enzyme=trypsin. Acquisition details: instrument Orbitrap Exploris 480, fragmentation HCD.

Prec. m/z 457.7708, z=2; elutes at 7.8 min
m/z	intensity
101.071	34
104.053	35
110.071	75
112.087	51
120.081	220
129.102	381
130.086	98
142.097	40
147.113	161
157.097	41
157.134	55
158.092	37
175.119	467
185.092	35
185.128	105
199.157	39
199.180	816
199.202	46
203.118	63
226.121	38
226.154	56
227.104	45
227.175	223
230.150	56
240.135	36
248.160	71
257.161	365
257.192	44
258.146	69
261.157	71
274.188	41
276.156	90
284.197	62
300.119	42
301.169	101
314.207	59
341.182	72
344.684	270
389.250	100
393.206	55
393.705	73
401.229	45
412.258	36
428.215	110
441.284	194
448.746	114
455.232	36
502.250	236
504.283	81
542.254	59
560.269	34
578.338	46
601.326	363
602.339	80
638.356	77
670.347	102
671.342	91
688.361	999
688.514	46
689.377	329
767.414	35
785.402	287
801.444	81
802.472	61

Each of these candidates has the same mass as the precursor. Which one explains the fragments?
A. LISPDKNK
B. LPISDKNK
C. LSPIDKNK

A

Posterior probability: 0.99
Annotated peaks: {"y1 +K": 147.113, "y2 +N": 261.157, "y3 +K": 389.250, "y5 +PD": 601.326, "y5^2+": 301.169, "y6 +S": 688.361, "y6^2+": 344.684, "y7 +I": 801.444, "y7^2+": 401.229, "b2 +LI": 227.175, "b3 +S": 314.207, "y1-H2O": 129.102, "y1-NH3": 130.086, "y6-H2O": 670.347, "y6-NH3": 671.342, "a2": 199.180, "int SP-CO": 157.097, "int SP": 185.092, "int SPD": 300.119, "int PDK": 341.182, "int SPDK": 428.215}